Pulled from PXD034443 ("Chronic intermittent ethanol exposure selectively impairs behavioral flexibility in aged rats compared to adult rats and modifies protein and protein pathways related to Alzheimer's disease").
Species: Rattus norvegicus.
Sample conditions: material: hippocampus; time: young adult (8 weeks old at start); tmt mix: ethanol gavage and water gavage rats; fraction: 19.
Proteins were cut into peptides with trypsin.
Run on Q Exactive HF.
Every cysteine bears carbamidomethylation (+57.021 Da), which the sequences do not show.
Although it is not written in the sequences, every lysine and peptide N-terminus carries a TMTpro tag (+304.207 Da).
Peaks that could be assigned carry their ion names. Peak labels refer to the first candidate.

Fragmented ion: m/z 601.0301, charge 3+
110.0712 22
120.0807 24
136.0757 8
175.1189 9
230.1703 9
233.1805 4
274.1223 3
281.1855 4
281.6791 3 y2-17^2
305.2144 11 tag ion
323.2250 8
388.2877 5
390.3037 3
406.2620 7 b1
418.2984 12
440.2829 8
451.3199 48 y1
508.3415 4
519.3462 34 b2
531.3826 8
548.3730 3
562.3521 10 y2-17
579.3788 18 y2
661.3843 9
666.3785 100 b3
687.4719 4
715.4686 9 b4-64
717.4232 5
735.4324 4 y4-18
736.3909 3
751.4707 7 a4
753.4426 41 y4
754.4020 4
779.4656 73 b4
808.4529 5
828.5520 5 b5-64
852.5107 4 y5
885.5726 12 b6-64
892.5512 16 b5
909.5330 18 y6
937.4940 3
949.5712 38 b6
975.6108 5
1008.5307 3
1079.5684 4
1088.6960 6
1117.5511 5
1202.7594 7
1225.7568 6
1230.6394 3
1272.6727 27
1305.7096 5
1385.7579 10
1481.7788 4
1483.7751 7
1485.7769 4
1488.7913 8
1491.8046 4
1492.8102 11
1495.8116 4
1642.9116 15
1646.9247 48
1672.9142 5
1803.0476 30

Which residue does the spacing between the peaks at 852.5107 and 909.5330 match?
A gap of 57.0223 fits glycine (G), residue mass 57.0215.

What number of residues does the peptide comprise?
A total of 11 residues.

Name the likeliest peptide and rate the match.
TIM(ox)LLGVSSQK
ID confidence: 99%

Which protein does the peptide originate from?
RAS guanyl-releasing protein 1 (Rasgrp1, Q9R1K8), residues 649 to 659.

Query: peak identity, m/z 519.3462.
What appears at m/z 519.3462 is b2, namely the first 2 residues (TI), charge 1+.

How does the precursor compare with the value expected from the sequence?
Expected m/z 601.0298; deviation +0.5 ppm.

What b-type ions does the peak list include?
b1, b2, b3, b4, b5 and b6.